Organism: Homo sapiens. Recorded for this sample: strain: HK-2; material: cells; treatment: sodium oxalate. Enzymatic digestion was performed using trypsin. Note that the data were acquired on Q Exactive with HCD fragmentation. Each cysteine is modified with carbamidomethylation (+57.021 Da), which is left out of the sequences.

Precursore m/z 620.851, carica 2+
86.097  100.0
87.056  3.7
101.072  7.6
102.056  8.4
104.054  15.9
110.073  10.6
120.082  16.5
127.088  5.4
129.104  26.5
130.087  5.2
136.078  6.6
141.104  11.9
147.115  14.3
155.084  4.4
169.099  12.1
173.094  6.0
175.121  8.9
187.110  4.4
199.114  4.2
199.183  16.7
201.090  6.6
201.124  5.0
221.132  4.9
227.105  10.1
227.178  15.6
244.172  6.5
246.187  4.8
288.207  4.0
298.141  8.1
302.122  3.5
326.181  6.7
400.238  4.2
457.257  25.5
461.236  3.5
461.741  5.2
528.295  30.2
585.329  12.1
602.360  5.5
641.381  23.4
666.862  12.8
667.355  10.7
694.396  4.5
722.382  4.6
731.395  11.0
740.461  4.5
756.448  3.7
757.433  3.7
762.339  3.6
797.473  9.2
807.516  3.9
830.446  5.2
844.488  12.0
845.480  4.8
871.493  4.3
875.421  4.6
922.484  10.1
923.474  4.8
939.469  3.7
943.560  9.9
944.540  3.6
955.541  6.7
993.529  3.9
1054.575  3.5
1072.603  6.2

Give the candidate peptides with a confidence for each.
APEVLENLEVK, probability 99%

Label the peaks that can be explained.
147.115 is y1 +K | 246.187 is y2 +V | 602.360 is y5 +NLE | 731.395 is y6 +E | 844.488 is y7 +L | 943.560 is y8 +V | 1072.603 is y9 +E | 585.329 is y10++ +P | 169.099 is b2 +AP | 298.141 is b3 +E | 129.104 is y1-H2O | 130.087 is y1-NH3 | 528.295 is y9-NH3++ | 141.104 is a2 | 86.097 is immonium L/I | 87.056 is immonium N | 102.056 is immonium E

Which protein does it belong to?
Nuclear pore membrane glycoprotein 210 (NUP210, Q8TEM1), residues 1714 to 1724.

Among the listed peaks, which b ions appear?
b2 and b3.